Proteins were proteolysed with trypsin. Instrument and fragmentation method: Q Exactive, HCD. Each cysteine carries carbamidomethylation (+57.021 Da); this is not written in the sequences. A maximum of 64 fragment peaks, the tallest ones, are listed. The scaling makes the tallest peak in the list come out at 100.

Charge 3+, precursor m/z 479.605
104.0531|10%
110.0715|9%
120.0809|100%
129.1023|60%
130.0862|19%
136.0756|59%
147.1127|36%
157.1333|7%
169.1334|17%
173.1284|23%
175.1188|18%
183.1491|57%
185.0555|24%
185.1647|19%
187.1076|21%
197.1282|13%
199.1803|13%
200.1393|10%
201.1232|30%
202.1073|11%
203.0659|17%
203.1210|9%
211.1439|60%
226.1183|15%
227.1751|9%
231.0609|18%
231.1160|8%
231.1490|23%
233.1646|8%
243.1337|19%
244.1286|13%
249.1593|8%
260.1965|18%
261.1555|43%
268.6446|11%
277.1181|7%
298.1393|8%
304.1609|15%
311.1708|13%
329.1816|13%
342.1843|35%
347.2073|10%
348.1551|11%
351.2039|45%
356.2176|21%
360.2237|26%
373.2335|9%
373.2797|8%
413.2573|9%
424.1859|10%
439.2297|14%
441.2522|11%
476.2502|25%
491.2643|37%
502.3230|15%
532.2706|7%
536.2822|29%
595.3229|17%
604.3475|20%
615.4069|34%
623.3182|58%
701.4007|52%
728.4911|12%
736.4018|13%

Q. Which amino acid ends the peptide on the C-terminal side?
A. The residue is lysine (K).

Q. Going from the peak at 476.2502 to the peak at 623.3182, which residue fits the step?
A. gap=147.0680; residue=phenylalanine (F); residue mass=147.0684

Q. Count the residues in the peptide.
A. 12 residues long.

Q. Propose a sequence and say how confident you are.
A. KAEFFIPLMVNK
Conf.: 99%

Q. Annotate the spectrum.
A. immonium M = 104.0531, immonium F = 120.0809, y1-H2O = 129.1023, y1-NH3 = 130.0862, y1 = 147.1127, b2 = 200.1393, y2-NH3 = 244.1286, y2 = 261.1555, b3-H2O = 311.1708, b3 = 329.1816, internal-PLM = 342.1843, internal-AEF = 348.1551, y6++ = 351.2039, y3 = 360.2237, internal-EFF = 424.1859, internal-PLMV = 441.2522, b4 = 476.2502, y4 = 491.2643, a5 = 595.3229, y5 = 604.3475, b5 = 623.3182, y6 = 701.4007, b6 = 736.4018